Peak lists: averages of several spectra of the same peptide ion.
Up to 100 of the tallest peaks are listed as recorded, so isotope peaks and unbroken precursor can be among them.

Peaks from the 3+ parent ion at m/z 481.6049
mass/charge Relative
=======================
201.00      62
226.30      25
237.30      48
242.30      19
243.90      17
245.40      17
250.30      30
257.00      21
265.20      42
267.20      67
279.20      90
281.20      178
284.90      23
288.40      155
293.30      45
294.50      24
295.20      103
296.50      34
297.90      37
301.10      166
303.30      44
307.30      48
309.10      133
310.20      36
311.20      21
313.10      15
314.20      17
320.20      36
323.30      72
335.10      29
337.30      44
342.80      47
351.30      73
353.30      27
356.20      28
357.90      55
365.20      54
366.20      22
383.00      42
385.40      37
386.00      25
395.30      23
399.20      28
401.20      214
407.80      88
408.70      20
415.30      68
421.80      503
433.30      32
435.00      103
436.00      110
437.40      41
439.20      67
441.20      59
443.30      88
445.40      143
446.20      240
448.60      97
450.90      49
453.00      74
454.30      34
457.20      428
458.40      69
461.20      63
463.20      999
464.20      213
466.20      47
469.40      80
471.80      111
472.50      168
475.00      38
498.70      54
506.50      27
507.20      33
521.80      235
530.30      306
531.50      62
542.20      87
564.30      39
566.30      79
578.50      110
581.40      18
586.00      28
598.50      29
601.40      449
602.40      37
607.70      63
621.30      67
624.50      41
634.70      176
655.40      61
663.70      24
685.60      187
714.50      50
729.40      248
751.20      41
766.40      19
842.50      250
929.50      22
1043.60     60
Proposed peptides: {"SHVELYIAELLR": "99%"}
Matched intensity: 34%
Cleavages seen: 7 of 11
Taxon: Schizosaccharomyces pombe
Residues whose order the peaks leave open: S1-L5
Explained peaks:
- y3, 401.20
- y4, 530.30
- y5, 601.40
- y6, 714.50
- y6²⁺, 357.90
- b5, 566.30
- b6, 729.40
- b6²⁺, 365.20
- b7, 842.50
- b7²⁺, 421.80
- b8²⁺, 457.20
- b9²⁺, 521.80
- b10²⁺, 578.50
- b11²⁺, 634.70
- y5+i, 602.40

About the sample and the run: The sample was obtained from Schizosaccharomyces pombe. Precursors were fragmented using CID. Fragment masses are of low resolution, good to about 0.5 m/z.